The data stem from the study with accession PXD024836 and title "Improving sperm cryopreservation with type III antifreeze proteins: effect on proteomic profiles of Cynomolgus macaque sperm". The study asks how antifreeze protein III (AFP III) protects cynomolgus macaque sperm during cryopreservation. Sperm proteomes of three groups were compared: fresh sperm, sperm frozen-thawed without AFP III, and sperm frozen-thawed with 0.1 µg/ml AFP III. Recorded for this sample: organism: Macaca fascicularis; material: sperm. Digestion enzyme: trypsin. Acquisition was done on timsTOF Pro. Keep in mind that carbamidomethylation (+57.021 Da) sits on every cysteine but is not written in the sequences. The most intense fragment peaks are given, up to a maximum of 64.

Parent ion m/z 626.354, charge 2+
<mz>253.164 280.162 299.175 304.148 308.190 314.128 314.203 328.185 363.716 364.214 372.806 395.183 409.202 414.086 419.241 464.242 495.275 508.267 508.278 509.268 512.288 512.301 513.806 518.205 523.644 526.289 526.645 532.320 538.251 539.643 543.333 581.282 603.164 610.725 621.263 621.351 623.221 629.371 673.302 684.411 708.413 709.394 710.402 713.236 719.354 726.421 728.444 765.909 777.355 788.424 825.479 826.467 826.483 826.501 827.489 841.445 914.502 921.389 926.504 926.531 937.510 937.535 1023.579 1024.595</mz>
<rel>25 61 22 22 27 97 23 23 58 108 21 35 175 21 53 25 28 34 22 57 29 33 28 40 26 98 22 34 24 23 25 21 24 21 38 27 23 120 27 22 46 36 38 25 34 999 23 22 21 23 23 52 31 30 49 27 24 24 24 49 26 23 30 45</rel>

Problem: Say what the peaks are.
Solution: 419.241 y3+ +PFR | 532.320 y4+ +L | 629.371 y5+ +P | 726.421 y6+ +P | 363.716 y6++ | 825.479 y7+ +V | 926.531 y8+ +T | 1023.579 y9+ +P | 512.301 y9++ | 526.289 b5+ | 709.394 y6-NH3+ | 409.202 b4-H2O+ | 508.278 b5-H2O+

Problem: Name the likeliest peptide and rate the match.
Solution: LDPTVPPLPFR
Confidence: confident, 99%

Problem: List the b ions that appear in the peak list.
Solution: b5.